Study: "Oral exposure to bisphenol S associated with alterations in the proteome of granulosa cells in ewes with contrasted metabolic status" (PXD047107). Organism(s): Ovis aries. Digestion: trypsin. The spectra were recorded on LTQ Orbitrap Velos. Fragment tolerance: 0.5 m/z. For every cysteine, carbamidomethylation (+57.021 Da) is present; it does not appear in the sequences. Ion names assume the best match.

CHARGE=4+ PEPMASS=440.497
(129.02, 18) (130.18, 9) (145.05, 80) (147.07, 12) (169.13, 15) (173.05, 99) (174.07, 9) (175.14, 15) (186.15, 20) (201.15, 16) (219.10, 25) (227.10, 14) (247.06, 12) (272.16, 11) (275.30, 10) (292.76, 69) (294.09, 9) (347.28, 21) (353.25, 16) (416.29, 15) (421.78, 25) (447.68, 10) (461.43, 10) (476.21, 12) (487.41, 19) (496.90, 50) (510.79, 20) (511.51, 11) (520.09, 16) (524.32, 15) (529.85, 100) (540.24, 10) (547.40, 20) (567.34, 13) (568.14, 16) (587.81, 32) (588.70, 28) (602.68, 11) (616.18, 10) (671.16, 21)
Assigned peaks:
m/z 147.07: y1
m/z 347.28: y3
m/z 476.21: y4
m/z 547.40: y5
m/z 524.32: y10++
m/z 602.68: y11++
m/z 671.16: y12++
m/z 496.90: y13+++
m/z 529.85: y14+++
m/z 173.05: b2
m/z 272.16: b3
m/z 145.05: a2
m/z 447.68: y8++ or y12+++
First choice: TAVFHRPGAFKAELSK
Probability correct: 99%
PTMs: none; Calculated monoisotopic mass: 1757.9577 Da; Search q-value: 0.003; Order taken from the database: T1-A2, P7-K11, L14-S15